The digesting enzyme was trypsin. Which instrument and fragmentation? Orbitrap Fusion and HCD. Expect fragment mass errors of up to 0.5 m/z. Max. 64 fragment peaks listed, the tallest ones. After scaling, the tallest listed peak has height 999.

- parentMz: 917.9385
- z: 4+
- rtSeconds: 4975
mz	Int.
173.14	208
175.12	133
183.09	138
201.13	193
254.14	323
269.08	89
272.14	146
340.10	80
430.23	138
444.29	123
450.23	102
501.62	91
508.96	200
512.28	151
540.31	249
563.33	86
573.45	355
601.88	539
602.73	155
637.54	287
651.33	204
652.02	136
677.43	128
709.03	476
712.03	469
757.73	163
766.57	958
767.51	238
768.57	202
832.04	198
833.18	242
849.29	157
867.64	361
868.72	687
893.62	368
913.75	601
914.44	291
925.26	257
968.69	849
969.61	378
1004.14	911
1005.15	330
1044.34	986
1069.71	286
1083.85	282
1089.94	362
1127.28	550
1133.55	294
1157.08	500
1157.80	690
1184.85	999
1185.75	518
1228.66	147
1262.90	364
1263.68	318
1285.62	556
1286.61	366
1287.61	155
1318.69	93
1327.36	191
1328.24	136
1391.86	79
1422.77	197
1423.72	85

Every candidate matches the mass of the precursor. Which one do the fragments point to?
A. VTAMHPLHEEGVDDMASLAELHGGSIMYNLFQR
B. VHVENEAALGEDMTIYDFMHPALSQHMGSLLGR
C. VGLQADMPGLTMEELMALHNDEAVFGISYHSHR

A.

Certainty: very strong
Fragment assignments: 1184.85 y21^2+, 766.57 b14^2+, 1004.14 y18^2+, 968.69 y17^2+, 868.72 y15^2+, 913.75 parent-H2O^4+, 1285.62 y11, 1127.28 y20^2+, 601.88 b11^2+, 1157.08 y31^3+, 709.03 b13^2+, 712.03 y12^2+ or b20^3+, 1286.61 y11 M+1, 1262.90 y23^2+, 1089.94 y29^3+, 867.64 b16^2+, 573.45 b10^2+, 254.14 b3-H2O, 1133.55 y30^3+, 637.54 b6, 1069.71 y19^2+, 925.26 y16^2+, 540.31 b5, 833.18 y14^2+, 173.14 a2, 651.33 b12^2+, 508.96 b9^2+, 832.04 b15^2+, 1422.77 y12, 201.13 b2, 1327.36 y24^2+, 512.28 a5, 1228.66 y10, 272.14 b3, 183.09 b2-H2O, 175.12 y1, 677.43 y5, 444.29 b8^2+, 450.23 y3, 563.33 y4, 1423.72 y12 M+1, 1391.86 y25^2+